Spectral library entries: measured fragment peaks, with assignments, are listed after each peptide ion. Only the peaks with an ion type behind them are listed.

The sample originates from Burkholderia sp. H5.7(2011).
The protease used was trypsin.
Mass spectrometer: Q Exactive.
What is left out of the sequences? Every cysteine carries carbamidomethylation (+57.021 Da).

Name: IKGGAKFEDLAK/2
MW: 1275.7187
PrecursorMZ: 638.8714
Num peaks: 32
120.0813 50 imm. F
129.1026 999 y1-H2O
130.0869 95 y1-NH3
147.1131 202 y1
200.1390 47 y2-H2O
201.1236 20 y2-NH3
218.1502 135 y2
225.1601 30 b2-NH3
242.1863 85 b2
314.1818 22 internal KGGA
331.2346 120 y3
446.2629 43 y4
473.7521 12 b9²⁺
509.2745 13 y10-H2O²⁺
518.2781 232 y10²⁺
555.3615 23 b6
565.8101 13 b11²⁺
573.3141 24 y11-H2O²⁺
573.8174 37 y11-NH3²⁺
575.3022 27 y5
582.3255 419 y11²⁺
629.8618 35 precursor-H2O²⁺
704.3592 11 y6-H2O
722.3735 77 y6
850.4679 60 y7
921.5054 13 y8
946.5034 97 b9
978.5255 48 y9
1017.5361 65 y10-H2O
1035.5493 508 y10
1059.5824 61 b10
1130.6216 74 b11
Assignment confidence: almost certain

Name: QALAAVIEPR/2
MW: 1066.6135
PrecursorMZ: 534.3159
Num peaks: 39
84.0452 172 imm. E-H2O
86.0971 999 imm. L/I
101.0715 160 a1
102.0554 42 imm. E
112.0875 39 imm. R-NH3
115.0869 57 internal AA-CO
143.0814 52 internal AA
143.1181 77 internal AV-CO
157.1094 14 y1-H2O
157.1338 57 internal AL-CO
158.0932 35 y1-NH3
171.1131 40 internal AV
172.1082 264 a2
175.1194 181 y1
182.0928 417 b2-H2O
183.0765 63 b2-NH3
185.1288 72 internal AL
185.1653 85 internal VI-CO
200.1033 315 b2
213.1604 33 internal VI
227.1028 45 internal EP
242.1505 52 internal AAV
254.1600 25 y2-H2O
255.1453 180 y2-NH3
272.1718 840 y2
295.1765 126 b3-H2O
296.1590 307 b3-NH3
313.1877 201 b3
367.1968 215 b4-NH3
401.2158 97 y3
437.2517 60 b5-H2O
438.2399 135 b5-NH3
514.2991 278 y4
536.3168 34 b6-H2O
613.3680 235 y5
684.4052 307 y6
755.4429 246 y7
868.5281 129 y8
939.5576 25 y9
Assignment confidence: almost certain

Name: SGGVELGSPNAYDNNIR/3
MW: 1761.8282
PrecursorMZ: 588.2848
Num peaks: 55
129.1026 263 internal GV-CO
136.0760 599 imm. Y
143.1182 40 internal LG-CO
145.0614 163 b2
157.0966 78 internal GV
158.0930 42 y1-NH3
171.1139 44 internal LG
175.1194 250 y1
184.1078 72 internal PN-CO
200.1395 106 internal NI-CO
201.1240 90 internal VE-CO
202.0829 285 b3
212.1035 334 internal PN
214.1197 23 internal GGV
215.1391 81 internal EL-CO
225.1241 53 internal EL-H2O
228.1351 24 internal NI
229.1197 59 internal VE
243.1350 57 internal EL
271.1781 33 y2-NH3
273.1562 301 a4
283.1408 178 b4-H2O
286.1408 54 internal GVE
288.2030 90 y2
299.1361 22 internal SPN
301.1517 149 b4
343.1615 23 internal GGVE
344.1201 41 internal DNN
370.1760 42 internal SPNA
397.6953 23 y6²⁺
402.2469 67 y3
412.1838 84 b5-H2O
430.1923 112 b5
499.2646 60 y4-NH3
515.2846 38 a6
516.2901 505 y4
525.2677 47 b6-H2O
530.2465 99 y9-NH3²⁺
538.7615 259 y9²⁺
543.2753 65 b6
573.7660 22 y10-NH3²⁺
614.2913 71 y5-NH3
631.3177 999 y5
659.3394 62 a8
669.3190 98 b8-H2O
687.3325 86 b8
777.3609 40 y6-NH3
794.3813 682 y6
865.4177 439 y7
898.4272 45 b10
962.4338 71 y8-NH3
969.4620 41 b11
979.4621 254 y8
1059.4915 71 y9-NH3
1076.5126 183 y9
Assignment confidence: almost certain

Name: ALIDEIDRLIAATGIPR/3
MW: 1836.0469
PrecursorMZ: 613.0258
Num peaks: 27
157.1337 609 a2
175.1196 111 y1
185.1288 430 b2
201.1237 99 internal ID-CO
229.1201 153 internal ID
245.0790 31 internal DE
255.1452 239 y2-NH3
272.1728 174 y2
385.2560 407 y3
442.2766 190 y4
463.7558 136 b8²⁺
534.3411 180 y10²⁺
543.3266 242 y5
591.8551 55 y11²⁺
648.3902 186 y12²⁺
685.4026 488 y7
703.9068 64 y13-H2O²⁺
712.9141 388 y13²⁺
761.4269 113 y14-H2O²⁺
761.9288 124 y14-NH3²⁺
770.4298 965 y14²⁺
798.4812 114 y8
817.9738 65 y15-H2O²⁺
826.9719 999 y15²⁺
883.5247 130 y16²⁺
926.4848 221 b8
1039.5798 259 b9
Assignment confidence: almost certain

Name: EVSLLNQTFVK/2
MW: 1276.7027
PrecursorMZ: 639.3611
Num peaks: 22
101.0716 83 imm. Q
102.0556 211 a1
120.0812 577 imm. F
129.1028 190 y1-H2O
130.0868 119 y1-NH3
147.1131 252 y1
201.1237 999 a2
211.1081 110 b2-H2O
229.1184 243 b2
246.1815 77 y2
298.1404 200 b3-H2O
316.1521 79 b3
326.1444 57 internal NQT-H2O
344.1555 42 internal NQT
393.2499 80 y3
411.2285 43 b4-H2O
494.2951 83 y4
605.3222 43 y5-NH3
622.3487 46 y5
736.3973 166 y6
849.4860 111 y7
1049.5909 39 y9
Assignment confidence: almost certain